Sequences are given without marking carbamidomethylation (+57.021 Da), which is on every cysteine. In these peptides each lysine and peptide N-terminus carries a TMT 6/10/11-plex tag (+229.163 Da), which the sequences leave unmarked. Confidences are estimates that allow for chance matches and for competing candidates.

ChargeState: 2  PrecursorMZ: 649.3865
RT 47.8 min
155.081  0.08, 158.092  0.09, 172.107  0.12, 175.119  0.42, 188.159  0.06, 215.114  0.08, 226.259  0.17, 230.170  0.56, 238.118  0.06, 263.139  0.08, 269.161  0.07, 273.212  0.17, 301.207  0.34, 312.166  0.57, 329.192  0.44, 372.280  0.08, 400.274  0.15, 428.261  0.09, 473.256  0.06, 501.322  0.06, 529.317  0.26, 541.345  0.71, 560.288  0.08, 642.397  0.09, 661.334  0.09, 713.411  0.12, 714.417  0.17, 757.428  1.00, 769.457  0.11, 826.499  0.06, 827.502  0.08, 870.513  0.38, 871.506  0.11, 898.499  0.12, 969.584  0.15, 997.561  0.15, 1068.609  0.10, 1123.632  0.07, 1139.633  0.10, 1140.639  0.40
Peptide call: AVELDLVPGR
How sure: secure, 99%
Elemental formula: C55[13C]4H101N14[15N]O17 | Calculated mass: 1296.7604 Da | Precursor mass error: -1.5 ppm | Backbone bonds with an ion: 8 of 9 | Protein match: Transcription initiation factor IIB (GTF2B, Q00403) | Protein's organism: Homo sapiens
Assignments:
155.081  int(PG)
158.092  y1-NH3
175.119  y1
215.114  y2-NH3
230.170  tag ion
273.212  a1
301.207  b1
312.166  y3-NH3
329.192  y3
372.280  a2
400.274  b2
428.261  y4
501.322  a3
529.317  b3
541.345  y5
642.397  b4
757.428  b5
769.457  y7
870.513  b6
898.499  y8
969.584  b7
997.561  y9

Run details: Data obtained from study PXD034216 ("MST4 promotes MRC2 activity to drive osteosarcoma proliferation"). Species sampled: Homo sapiens. Sample conditions: strain: SaOS-2; material: osteosarcoma cells; tmt mix: MST4 overexpression and empty vector control, three replicates each. Protein cleavage by trypsin. Mass spectrometer: Orbitrap Fusion. Fragmentation method: HCD.